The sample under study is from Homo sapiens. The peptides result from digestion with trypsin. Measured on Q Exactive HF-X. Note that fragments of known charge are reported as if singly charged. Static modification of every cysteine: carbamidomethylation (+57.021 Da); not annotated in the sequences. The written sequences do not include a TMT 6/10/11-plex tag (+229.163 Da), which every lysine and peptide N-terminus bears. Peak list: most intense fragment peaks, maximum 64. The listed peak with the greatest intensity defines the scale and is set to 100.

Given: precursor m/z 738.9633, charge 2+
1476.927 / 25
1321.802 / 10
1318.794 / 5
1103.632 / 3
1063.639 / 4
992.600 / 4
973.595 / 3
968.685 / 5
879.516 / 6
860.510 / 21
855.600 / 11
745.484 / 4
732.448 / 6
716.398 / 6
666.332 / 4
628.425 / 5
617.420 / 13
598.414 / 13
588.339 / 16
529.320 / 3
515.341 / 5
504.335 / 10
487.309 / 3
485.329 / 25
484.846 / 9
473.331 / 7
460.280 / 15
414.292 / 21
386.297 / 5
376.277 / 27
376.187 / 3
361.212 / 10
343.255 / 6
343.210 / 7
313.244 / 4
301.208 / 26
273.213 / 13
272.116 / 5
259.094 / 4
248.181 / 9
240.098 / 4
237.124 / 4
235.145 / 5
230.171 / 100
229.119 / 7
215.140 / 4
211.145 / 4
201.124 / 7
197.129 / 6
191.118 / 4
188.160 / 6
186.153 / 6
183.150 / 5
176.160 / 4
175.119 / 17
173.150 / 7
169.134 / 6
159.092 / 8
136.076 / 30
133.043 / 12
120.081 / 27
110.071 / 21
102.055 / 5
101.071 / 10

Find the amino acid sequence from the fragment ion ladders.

Given a precursor m/z of 738.9633 and a charge of 2+, the neutral mass equals 1475.912 Da.

y-ion series, C-terminus onward, starting at 19.018 (water plus a proton):
y1 376.277: +357.259 = K(+229.16)
y2 504.335: +128.058 = Q
y3 617.420: +113.085 = L/I
y4 732.448: +115.028 = D
y5 879.516: +147.068 = F
y6 992.600: +113.084 = L/I
y7 1063.639: +71.039 = A
Subtract the last y ion from the whole peptide (MH+): 413.28 = a gap (could be A + L/I, after taking off the terminal +229.16, in either order)

Here is the b series, read from the N-terminus and starting from a proton (1.007):
b1 301.208: +300.201 = A with the terminal +229.16
b2 414.292: +113.084 = L/I
b3 485.329: +71.037 = A
b4 598.414: +113.085 = L/I
b5 745.484: +147.070 = F
b6 860.510: +115.026 = D
b7 973.595: +113.085 = L/I
Step from the final b ion to the whole peptide (MH+ - H2O): 485.31 = a gap (could be K(+229.16) + Q, in either order)

Calculated mass 1475.912 Da; matched peptide ALALFDIQK. The mass differences alone cannot distinguish L from I.

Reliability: 99%
Explained peaks: cleaved tag = 230.171; y1 = 376.277; Imm-F = 120.081; b1 = 301.208; b3 = 485.329; parent = 1476.927; b2 = 414.292; b6 = 860.510; y3 = 617.420; b4 = 598.414; a1 = 273.213; y2 = 504.335; Imm-Q = 101.071; y5 = 879.516; y4 = 732.448; a2 = 386.297; y7 = 1063.639; y6 = 992.600; b5 = 745.484; b7 = 973.595; y2-NH3 = 487.309; internal-LFD = 376.187